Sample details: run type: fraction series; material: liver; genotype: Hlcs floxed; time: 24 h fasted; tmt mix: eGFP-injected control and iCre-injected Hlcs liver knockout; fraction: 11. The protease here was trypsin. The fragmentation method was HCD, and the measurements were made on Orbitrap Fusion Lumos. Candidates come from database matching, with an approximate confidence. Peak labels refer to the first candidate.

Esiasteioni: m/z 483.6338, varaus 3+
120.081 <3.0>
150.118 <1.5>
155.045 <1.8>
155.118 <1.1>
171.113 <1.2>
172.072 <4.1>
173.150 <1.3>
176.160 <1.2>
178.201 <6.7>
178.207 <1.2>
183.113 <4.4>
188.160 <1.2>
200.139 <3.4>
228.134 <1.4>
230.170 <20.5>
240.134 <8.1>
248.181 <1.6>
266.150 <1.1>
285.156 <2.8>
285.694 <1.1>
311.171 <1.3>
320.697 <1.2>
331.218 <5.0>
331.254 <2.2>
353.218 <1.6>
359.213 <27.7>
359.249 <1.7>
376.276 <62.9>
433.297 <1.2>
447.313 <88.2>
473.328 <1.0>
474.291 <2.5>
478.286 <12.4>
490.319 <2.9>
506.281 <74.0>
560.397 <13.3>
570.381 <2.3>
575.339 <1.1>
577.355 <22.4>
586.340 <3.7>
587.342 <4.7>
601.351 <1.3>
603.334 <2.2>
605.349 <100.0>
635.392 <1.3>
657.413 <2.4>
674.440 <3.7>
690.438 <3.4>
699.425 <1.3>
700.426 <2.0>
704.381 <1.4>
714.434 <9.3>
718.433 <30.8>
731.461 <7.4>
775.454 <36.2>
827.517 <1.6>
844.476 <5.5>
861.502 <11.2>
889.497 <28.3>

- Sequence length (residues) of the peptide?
  It contains 9 residues.

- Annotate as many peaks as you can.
  Imm-F (120.08) | internal LG (171.11) | internal GN (172.07) | internal NL-CO (200.14) | internal NL (228.13) | cleaved tag (230.17) | internal LGN (285.16) | a1 (331.22) | b1 (359.21) | y1-NH3 (359.25) | y1 (376.28) | y2 (447.31) | a2 (478.29) | b2 (506.28) | y3 (560.40) | a3 (577.36) | b3-H2O (587.34) | b3 (605.35) | y4-NH3 (657.41) | y4 (674.44) | a4 (690.44) | b4-H2O (700.43) | y5-NH3 (714.43) | b4 (718.43) | y5 (731.46) | b5 (775.45) | y6-NH3 (827.52) | a6 (861.50) | b6 (889.50)

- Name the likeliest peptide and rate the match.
  1) (tmt)-EFVLGNLAK(tmt) (firm)

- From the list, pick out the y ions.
  y1, y2, y3, y4 and y5.

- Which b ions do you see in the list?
  b1, b2, b3, b4, b5 and b6.

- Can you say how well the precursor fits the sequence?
  Calc. m/z 483.6341, error -0.6 ppm.